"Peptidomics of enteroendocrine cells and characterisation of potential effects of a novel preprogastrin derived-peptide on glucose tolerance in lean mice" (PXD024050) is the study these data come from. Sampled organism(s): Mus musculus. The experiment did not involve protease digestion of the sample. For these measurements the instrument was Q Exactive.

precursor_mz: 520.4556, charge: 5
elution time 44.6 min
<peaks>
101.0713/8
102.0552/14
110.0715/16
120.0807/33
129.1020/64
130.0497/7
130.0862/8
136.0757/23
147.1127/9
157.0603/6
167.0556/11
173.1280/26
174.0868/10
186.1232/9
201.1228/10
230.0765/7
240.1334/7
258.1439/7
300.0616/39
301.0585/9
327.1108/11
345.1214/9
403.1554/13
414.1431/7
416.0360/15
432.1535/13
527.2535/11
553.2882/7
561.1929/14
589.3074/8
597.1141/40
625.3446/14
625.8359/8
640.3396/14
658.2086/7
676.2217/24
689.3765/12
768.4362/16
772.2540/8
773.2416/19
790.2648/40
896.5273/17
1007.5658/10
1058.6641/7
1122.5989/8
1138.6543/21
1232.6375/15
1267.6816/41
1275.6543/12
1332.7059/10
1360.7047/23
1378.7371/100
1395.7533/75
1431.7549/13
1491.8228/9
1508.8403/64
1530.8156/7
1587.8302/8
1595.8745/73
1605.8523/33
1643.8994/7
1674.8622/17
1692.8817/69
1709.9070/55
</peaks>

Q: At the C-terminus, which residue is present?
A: Lysine (K).

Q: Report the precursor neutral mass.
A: 2597.242 Da, which is the difference m/z − 1.00728 multiplied by 5.

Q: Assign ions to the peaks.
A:
mz,ion
147.1127,y1
527.2535,y4
640.3396,y5
768.4362,y6
896.5273,y7
1138.6543,y9
1395.7533,y11
1508.8403,y12
1595.8745,y13
1709.9070,y14
345.1214,b3
432.1535,b4
561.1929,b5
676.2217,b6
790.2648,b7
129.1020,y1-H2O
130.0862,y1-NH3
258.1439,y2-H2O
1007.5658,y8-H2O
625.3446,y10-H2O++
625.8359,y10-NH3++
1378.7371,y11-NH3
689.3765,y11-H2O++
1491.8228,y12-NH3
1692.8817,y14-NH3
327.1108,b3-H2O
414.1431,b4-H2O
658.2086,b6-H2O
772.2540,b7-H2O
773.2416,b7-NH3
173.1280,internal-SL-CO
201.1228,internal-SL
230.0765,internal-DN
101.0713,imm(Q)
102.0552,imm(E)
110.0715,imm(H)

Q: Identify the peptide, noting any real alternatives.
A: {"PSC(+57.02)SEDNVNSLQELEKKINHEK": "confident"}